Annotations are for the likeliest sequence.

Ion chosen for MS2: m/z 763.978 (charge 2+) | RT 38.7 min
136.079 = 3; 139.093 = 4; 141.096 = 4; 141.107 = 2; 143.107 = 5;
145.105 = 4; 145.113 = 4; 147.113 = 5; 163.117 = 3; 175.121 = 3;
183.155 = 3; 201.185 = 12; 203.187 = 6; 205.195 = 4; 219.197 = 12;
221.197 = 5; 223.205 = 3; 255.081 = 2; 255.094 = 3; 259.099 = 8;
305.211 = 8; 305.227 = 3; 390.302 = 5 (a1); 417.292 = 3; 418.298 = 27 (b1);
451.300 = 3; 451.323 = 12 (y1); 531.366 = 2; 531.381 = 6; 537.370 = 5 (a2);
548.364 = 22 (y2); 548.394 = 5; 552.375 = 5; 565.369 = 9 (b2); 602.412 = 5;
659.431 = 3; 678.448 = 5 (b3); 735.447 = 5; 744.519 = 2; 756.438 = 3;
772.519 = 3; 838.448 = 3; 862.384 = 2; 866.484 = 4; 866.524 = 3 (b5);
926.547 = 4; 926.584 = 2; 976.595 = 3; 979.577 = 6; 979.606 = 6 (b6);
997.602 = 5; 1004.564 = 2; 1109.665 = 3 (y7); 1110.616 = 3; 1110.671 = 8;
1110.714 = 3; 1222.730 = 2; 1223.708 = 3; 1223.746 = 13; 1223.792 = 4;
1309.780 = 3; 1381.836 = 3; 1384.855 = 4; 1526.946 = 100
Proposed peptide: (+304.21)-LFIGMLPK(+304.21) (probable, 95%)
Modifications: an iTRAQ 8-plex tag on the N-terminus and an iTRAQ 8-plex tag on K8; Chemical formula: C59[13C]14H123N15[15N]2O15S; Calculated mass: 1525.9516 Da; Explained intensity: 23%; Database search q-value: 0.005; Organism: Arachis hypogaea; Order taken from the database: G4-M5

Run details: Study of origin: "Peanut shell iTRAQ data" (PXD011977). Taxonomy: Arachis hypogaea. Sample details: run type: fraction series; material: shell; extract: high-pH reversed-phase peptide fraction; itraq channels: mixed treatment conditions. Peptides were generated by digestion with trypsin. Spectra from TripleTOF 5600.